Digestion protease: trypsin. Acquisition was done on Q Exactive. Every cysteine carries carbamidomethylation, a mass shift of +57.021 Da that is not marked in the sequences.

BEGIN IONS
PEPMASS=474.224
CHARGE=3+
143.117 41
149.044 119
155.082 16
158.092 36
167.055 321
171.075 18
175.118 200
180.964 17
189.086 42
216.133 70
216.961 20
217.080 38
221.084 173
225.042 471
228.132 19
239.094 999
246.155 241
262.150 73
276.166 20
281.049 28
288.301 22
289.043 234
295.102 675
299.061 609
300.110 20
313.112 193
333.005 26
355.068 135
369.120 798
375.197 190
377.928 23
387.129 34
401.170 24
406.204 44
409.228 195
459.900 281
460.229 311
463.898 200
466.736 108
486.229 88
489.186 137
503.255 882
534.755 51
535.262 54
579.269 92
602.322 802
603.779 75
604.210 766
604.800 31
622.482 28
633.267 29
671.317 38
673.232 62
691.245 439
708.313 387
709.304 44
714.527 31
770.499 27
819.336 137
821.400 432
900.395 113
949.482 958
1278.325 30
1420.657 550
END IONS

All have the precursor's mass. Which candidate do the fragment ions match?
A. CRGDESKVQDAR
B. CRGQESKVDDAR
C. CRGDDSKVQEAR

C fits best. Match counts for b and y ions: 4 for A, 3 for B and 10 for C.

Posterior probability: 0.99
Fragment assignments: 175.118 [y1]; 246.155 [y2]; 375.197 [y3]; 503.255 [y4]; 602.322 [y5]; 409.228 [y7 2+]; 489.186 [b4]; 604.210 [b5]; 691.245 [b6]; 819.336 [b7]; 158.092 [y1-NH3]; 486.229 [y4-NH3]; 300.110 [b2-NH3]; 673.232 [b6-H2O]; 401.170 [b7-H2O 2+]; 900.395 [b8-H2O]; 1420.657 [precursor]